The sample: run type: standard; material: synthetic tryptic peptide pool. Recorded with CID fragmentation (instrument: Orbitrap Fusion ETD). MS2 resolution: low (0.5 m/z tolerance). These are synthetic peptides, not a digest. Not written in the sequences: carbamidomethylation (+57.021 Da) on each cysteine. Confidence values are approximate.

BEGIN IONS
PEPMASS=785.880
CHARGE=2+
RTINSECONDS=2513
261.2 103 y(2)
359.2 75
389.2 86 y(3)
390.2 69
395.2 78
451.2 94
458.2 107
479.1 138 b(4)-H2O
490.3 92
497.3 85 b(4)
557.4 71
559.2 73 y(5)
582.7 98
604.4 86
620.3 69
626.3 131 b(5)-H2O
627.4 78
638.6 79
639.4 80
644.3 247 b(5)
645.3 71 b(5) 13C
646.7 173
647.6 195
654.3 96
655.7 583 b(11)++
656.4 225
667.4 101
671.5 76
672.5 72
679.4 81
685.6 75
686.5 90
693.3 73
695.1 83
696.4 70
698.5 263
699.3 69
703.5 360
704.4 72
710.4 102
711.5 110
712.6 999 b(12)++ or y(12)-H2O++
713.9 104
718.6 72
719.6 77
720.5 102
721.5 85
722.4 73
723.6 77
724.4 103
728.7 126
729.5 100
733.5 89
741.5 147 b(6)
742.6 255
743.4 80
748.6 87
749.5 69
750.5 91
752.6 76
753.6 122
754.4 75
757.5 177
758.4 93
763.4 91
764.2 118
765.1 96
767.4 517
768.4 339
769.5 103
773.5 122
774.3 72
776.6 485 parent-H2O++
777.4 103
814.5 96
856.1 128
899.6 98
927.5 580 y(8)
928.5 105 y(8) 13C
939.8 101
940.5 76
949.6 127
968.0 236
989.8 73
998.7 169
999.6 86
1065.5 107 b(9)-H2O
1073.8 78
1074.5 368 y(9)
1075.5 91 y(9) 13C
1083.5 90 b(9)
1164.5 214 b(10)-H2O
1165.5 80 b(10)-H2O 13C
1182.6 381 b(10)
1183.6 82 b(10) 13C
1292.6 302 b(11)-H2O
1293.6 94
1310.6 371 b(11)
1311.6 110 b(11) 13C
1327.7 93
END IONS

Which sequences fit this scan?
* EFGYFPRDAVQIE [99%]

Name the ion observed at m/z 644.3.
m/z 644.3 is b(5): the first 5 residues (EFGYF), charge 1+.

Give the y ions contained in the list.
y2, y3, y5, y8 and y9.

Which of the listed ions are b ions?
b4, b5, b6, b9, b10 and b11.